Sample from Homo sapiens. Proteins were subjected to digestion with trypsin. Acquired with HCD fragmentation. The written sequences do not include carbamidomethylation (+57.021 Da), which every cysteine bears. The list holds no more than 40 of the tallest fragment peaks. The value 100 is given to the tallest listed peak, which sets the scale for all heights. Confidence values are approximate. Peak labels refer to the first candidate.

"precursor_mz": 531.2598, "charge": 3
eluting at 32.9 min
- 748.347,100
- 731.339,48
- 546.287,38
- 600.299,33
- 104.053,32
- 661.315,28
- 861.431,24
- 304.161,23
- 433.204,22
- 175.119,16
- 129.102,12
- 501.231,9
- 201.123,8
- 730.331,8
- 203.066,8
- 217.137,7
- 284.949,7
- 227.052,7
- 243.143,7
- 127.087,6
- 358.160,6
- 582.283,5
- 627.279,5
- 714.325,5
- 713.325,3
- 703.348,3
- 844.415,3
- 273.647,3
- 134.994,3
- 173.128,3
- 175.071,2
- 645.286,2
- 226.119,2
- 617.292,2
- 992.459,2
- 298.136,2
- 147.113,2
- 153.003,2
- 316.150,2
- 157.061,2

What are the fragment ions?
104.053,Imm-M
173.128,internal IS-CO
175.071,internal SD-CO
175.119,y1
201.123,internal IS
203.066,internal SD
226.119,b2-NH3
243.143,b2
273.647,y4++
304.161,y2
316.150,internal ISD
358.160,internal Q[+0.9840]EV
433.204,y3
501.231,b4
546.287,y4
582.283,b5-H2O
600.299,b5
661.315,y5
703.348,a6
713.325,b6-H2O
730.331,y6-H2O
731.339,b6
748.347,y6
844.415,b7
861.431,y7

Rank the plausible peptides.
NKQ[+0.9840]EVMISDLEER (confidence 0.85) / N[+0.9840]KQEVMISDLEER (confidence 0.10)